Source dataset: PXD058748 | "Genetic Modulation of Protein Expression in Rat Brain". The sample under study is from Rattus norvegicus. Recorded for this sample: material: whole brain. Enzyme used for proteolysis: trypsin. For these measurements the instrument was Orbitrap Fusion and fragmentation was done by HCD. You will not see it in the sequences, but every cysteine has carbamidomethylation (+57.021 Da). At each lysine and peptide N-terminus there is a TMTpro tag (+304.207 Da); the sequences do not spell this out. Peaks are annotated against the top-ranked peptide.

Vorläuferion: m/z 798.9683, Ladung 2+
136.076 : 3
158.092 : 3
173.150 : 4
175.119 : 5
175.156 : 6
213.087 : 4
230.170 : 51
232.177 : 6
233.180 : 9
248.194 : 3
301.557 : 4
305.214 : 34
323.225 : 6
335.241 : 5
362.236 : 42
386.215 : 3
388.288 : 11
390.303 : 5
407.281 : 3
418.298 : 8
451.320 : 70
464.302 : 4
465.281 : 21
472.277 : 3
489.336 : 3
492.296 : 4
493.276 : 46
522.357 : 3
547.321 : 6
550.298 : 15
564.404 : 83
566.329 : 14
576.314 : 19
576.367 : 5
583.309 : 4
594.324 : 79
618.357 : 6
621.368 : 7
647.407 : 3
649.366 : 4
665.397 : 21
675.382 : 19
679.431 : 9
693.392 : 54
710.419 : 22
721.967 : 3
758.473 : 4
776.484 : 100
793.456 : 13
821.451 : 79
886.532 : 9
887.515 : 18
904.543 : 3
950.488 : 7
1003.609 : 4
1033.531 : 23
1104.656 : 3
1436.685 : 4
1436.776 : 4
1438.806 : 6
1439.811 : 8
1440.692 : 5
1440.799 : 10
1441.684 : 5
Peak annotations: 213.087 (int PD), 305.214 (whole tag), 362.236 (b1), 451.320 (y1), 465.281 (a2), 493.276 (b2), 564.404 (y2), 566.329 (a3), 576.314 (b3-18), 594.324 (b3), 618.357 (y8^2), 665.397 (a4), 675.382 (b4-18), 679.431 (y3), 693.392 (b4), 758.473 (y4-18), 776.484 (y4), 793.456 (a5), 821.451 (b5), 886.532 (y5-18), 887.515 (y5-17), 904.543 (y5), 1003.609 (y6), 1033.531 (b7), 1104.656 (y7)
Leading candidate: GMTVQPDLK
Confidence in the match: 0.99
PTMs: only the fixed ones
Formula: C58[13C]14H123N13[15N]4O20S
Precursor mass error: +1.2 ppm
Cleavages seen: 8 of 8
Species: Rattus norvegicus
Measured neutral mass: 1595.922 Da